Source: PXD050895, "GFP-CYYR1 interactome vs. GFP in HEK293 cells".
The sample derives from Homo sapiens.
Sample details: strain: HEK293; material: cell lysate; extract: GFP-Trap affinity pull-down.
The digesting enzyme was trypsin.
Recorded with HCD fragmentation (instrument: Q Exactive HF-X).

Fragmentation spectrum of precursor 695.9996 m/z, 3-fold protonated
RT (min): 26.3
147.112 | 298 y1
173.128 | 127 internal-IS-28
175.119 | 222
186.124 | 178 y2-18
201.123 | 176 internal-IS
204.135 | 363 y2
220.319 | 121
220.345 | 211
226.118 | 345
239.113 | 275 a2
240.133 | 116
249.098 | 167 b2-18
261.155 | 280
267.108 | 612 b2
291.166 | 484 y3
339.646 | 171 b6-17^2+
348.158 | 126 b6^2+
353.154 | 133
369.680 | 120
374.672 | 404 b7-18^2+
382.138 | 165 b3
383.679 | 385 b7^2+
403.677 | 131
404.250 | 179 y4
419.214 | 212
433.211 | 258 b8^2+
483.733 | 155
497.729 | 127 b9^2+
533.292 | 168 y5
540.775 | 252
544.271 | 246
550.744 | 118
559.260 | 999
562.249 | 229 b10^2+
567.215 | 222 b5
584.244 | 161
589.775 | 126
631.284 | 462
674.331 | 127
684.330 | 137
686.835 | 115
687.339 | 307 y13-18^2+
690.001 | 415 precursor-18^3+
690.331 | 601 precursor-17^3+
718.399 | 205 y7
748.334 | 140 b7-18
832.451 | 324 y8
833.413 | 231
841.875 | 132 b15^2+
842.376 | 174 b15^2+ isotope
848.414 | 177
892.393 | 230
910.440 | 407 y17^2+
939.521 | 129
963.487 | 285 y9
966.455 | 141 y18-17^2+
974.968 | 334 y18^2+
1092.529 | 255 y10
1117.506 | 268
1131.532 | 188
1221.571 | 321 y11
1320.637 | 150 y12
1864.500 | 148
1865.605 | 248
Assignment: HEDANKAVEEMNGKEISGK
Certainty: 99%
Other contenders: none in contention
PTMs: none; Chemical formula: C85H140N26O33S; Monoisotopic mass: 2084.9797 Da; Precursor mass error: -1.3 ppm; Share of listed intensity explained: 59%; Cleavages seen: 16 of 18; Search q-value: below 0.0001; Protein match: Polyadenylate-binding protein 4 (PABPC4, Q13310); Protein positions: 241-259; Taxon: Homo sapiens; Measured neutral mass: 2084.977 Da